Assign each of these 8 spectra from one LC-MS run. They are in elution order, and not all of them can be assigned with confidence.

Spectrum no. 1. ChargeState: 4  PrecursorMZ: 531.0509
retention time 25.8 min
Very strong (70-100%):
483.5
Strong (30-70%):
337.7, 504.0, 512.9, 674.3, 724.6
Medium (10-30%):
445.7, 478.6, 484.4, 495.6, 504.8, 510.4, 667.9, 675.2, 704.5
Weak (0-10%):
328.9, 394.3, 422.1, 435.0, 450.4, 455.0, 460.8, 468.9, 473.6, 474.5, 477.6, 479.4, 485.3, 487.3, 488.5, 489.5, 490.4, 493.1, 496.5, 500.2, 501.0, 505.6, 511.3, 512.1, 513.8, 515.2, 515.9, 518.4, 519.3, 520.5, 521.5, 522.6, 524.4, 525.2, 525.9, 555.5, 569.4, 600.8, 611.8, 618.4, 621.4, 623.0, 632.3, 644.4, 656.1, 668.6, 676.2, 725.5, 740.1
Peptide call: RPDNKGKNIVVLLPDTGER
Chance of being right: 0.99
Modifications: none
Cleavages seen: 2 of 18
Annotation:
- 674.3: y6
- 337.7: y6++
- 667.9: b12++
- 445.7: b12+++
- 724.6: b13++ +L
- 483.5: b13+++
- 675.2: y6 13C

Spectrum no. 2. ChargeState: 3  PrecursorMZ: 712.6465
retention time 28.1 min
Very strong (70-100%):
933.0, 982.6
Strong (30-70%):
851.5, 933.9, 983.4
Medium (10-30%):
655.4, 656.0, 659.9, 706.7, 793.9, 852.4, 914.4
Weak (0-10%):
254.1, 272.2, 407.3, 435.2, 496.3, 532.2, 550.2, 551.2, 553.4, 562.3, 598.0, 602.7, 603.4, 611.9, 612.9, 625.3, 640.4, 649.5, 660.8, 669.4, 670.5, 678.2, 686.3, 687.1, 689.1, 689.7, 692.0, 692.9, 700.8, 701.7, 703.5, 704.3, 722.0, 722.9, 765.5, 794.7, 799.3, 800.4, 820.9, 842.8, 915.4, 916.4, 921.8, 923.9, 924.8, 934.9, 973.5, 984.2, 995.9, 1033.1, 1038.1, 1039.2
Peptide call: ATVYDGSYHEVDSSEMAFK
Chance of being right: 0.99
Modifications: none
Cleavages seen: 11 of 18
Protein's organism: Eubacterium limosum
Annotation:
- 799.3: y7
- 914.4: y8 +D
- 640.4: y11++ +HEV
- 722.0: y12++ +Y
- 765.5: y13++ +S
- 793.9: y14++ +G
- 851.5: y15++ +D
- 933.0: y16++ +Y
- 982.6: y17++ +V
- 655.4: y17+++
- 1033.1: y18++ +T
- 550.2: b5
- 611.9: b11++
- 669.4: b12++ +D
- 921.8: b17++
- 254.1: b3-H2O
- 706.7: prec-H2O+++
- 551.2: b5 13C
- 800.4: y7 13C
- 915.4: y8 13C

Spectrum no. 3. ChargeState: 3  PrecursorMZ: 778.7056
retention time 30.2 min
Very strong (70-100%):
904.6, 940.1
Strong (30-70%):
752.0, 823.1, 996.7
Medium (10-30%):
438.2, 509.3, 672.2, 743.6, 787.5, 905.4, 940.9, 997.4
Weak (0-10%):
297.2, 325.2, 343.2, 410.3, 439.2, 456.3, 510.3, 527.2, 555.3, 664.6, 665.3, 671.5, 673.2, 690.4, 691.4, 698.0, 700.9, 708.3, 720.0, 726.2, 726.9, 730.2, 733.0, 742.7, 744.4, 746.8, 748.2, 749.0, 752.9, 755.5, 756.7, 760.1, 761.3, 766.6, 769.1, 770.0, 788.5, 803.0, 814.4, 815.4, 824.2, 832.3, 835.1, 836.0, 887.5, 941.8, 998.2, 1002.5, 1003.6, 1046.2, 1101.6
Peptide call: ENVLAYAAPEGENALREEAC[Carbamidomethyl]K
Chance of being right: 0.90
Modifications: carbamidomethylation on C20
Cleavages seen: 7 of 20
Annotation:
- 752.0: y13++
- 787.5: y14++ +A
- 823.1: y15++ +A
- 904.6: y16++ +Y
- 940.1: y17++ +A
- 996.7: y18++ +L
- 1046.2: y19++ +V
- 343.2: b3 +ENV
- 456.3: b4 +L
- 527.2: b5 +A
- 690.4: b6 +Y
- 761.3: b7 +A
- 832.3: b8 +A
- 325.2: b3-H2O
- 438.2: b4-H2O
- 509.3: b5-H2O
- 672.2: b6-H2O
- 815.4: b8-NH3

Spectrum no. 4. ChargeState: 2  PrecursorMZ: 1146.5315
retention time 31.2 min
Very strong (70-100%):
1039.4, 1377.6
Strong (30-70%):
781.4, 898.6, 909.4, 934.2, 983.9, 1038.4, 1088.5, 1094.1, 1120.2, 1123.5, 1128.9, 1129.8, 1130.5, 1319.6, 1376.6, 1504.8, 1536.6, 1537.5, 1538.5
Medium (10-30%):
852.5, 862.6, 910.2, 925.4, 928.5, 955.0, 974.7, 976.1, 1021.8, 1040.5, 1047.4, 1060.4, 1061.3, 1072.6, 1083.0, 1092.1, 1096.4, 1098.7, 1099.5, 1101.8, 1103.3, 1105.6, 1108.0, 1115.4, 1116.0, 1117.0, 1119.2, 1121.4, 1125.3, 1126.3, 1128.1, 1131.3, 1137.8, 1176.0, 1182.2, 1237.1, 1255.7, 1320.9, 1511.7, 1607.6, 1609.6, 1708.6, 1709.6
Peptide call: YYVASTAC[Carbamidomethyl]GPALEGAGLTM[Oxidation]GMR
Chance of being right: 0.60
Runners-up: YYVASTAC[Carbamidomethyl]GPALEGAGLTMGM[Oxidation]R - 0.40
Too few site-determining ions to place the modification firmly.
Annotation (top candidate):
- 781.4: y7
- 852.5: y8 +A
- 909.4: y9 +G
- 1038.4: y10 +E
- 1319.6: y13 +PAL
- 1376.6: y14 +G
- 1536.6: y15 +C[Carbamidomethyl]
- 1607.6: y16 +A
- 1708.6: y17 +T
- 898.6: y18++ +S
- 934.2: y19++ +A
- 983.9: y20++ +V
- 1511.7: b15
- 1123.5: b11-H2O
- 1137.8: prec-H2O++
- 1537.5: y15 13C
- 1709.6: y17 13C

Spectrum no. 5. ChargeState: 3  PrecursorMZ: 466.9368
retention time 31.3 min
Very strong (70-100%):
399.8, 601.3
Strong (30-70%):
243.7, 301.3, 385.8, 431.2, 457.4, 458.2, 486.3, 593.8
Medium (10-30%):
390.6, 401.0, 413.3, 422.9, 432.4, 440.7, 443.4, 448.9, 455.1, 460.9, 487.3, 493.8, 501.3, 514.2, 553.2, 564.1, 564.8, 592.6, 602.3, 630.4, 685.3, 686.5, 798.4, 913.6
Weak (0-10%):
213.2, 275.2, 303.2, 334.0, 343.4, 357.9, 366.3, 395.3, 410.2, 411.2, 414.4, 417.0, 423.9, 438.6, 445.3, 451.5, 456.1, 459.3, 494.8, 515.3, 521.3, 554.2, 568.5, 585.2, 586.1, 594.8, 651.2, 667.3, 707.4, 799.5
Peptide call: IVSITGGGIDPLTR
Chance of being right: 0.99
Modifications: none
Cleavages seen: 6 of 13
Protein's organism: Eubacterium limosum
Annotation:
- 486.3: y4
- 243.7: y4++
- 601.3: y5 +D
- 301.3: y5++
- 357.9: y6++ +I
- 443.4: y9++ +GGG
- 493.8: y10++ +T
- 593.8: y12++ +SI
- 213.2: b2 +IV
- 413.3: b4 +SI
- 514.2: b5 +T
- 685.3: b8 +GGG
- 343.4: b8++
- 798.4: b9 +I
- 399.8: b9++
- 913.6: b10 +D
- 457.4: b10++
- 395.3: b4-H2O
- 667.3: b8-H2O
- 553.2: b6-H2O or b12-H2O++
- 460.9: prec-H2O+++
- 487.3: y4 13C
- 515.3: b5 13C
- 602.3: y5 13C
- 686.5: b8 13C
- 799.5: b9 13C

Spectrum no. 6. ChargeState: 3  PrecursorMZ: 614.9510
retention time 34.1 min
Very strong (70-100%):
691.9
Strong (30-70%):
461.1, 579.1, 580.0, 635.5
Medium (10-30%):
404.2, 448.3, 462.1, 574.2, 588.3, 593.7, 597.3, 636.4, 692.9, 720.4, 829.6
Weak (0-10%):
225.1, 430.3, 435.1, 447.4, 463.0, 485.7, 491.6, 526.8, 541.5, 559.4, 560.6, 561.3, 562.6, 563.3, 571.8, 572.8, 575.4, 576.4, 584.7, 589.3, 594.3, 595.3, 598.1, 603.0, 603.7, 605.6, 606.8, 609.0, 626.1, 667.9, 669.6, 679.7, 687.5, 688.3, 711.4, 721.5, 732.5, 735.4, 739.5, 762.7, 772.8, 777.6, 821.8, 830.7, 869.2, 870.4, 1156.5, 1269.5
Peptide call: DM[Oxidation]M[Oxidation]GAIFATDALLGNDR
Chance of being right: 0.90
Modifications: oxidation on M2 and oxidation on M3
Cleavages seen: 7 of 16
Protein's organism: Eubacterium limosum
Annotation:
- 404.2: y3 +NDR
- 461.1: y4 +G
- 574.2: y5 +L
- 687.5: y6 +L
- 597.3: y11++
- 869.2: b8
- 485.7: b9++ +T
- 1156.5: b11 +DA
- 579.1: b11++
- 1269.5: b12 +L
- 635.5: b12++
- 691.9: b13++ +L
- 720.4: b14++ +G
- 609.0: prec-H2O+++
- 462.1: y4 13C
- 575.4: y5 13C

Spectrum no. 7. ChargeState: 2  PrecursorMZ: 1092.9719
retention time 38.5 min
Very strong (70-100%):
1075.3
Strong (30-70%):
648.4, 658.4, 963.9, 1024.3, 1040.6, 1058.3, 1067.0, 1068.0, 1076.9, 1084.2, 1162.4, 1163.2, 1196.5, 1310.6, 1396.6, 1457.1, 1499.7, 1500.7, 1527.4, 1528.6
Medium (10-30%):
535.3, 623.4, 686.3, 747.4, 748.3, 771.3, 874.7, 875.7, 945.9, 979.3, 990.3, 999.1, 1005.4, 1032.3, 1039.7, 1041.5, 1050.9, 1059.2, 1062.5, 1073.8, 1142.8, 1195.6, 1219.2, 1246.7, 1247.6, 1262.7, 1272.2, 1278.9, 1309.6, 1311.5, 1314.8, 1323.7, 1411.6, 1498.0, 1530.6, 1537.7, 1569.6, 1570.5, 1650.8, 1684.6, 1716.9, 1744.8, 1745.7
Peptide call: SDVVTGVMSFSEMENMMYK
Chance of being right: 0.90
Modifications: none
Cleavages seen: 7 of 18
Protein's organism: Eubacterium limosum
Annotation:
- 686.3: y5
- 1075.3: y8 +EME
- 1162.4: y9 +S
- 1309.6: y10 +F
- 1396.6: y11 +S
- 1527.4: y12 +M
- 658.4: b7
- 1499.7: b14
- 1744.8: b16 +NM
- 771.3: b8-H2O
- 1005.4: b10-H2O
- 1084.2: prec-H2O++
- 1500.7: b14 13C
- 1528.6: y12 13C
- 1745.7: b16 13C

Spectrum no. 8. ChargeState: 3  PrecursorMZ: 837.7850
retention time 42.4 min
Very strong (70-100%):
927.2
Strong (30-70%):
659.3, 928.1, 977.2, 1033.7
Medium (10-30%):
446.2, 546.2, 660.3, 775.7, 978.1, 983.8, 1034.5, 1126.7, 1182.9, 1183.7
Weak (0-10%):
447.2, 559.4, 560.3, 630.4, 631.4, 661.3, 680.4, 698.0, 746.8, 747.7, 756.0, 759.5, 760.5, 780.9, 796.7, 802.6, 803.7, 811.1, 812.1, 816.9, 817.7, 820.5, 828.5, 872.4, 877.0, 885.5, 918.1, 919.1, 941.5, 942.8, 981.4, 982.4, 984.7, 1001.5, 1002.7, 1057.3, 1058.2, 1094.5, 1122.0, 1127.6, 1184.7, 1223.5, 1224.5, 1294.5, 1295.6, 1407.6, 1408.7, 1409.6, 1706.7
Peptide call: AVVEFIPENPIETAELEALWIK
Chance of being right: 0.99
Modifications: none
Cleavages seen: 12 of 21
Protein's organism: Eubacterium limosum
Annotation:
- 446.2: y3 +WIK
- 559.4: y4 +L
- 630.4: y5 +A
- 759.5: y6 +E
- 872.4: y7 +L
- 1001.5: y8 +E
- 927.2: y16++
- 983.8: y17++ +I
- 1057.3: y18++ +F
- 546.2: b5
- 659.3: b6 +I
- 885.5: b8 +PE
- 756.0: b14++
- 820.5: b15++ +E
- 877.0: b16++ +L
- 941.5: b17++ +E
- 977.2: b18++ +A
- 1033.7: b19++ +L
- 1126.7: b20++ +W
- 1182.9: b21++ +I
- 918.1: y16-H2O++
- 981.4: b9-H2O
- 631.4: a6
- 447.2: y3 13C
- 660.3: b6 13C
- 760.5: y6 13C
- 1002.7: y8 13C

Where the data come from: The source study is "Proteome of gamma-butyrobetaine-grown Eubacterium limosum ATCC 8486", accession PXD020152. The sample was taken from Eubacterium limosum. Digestion enzyme: trypsin. The instrument was Orbitrap Fusion. The fragment scans are low resolution (about ±0.5 m/z).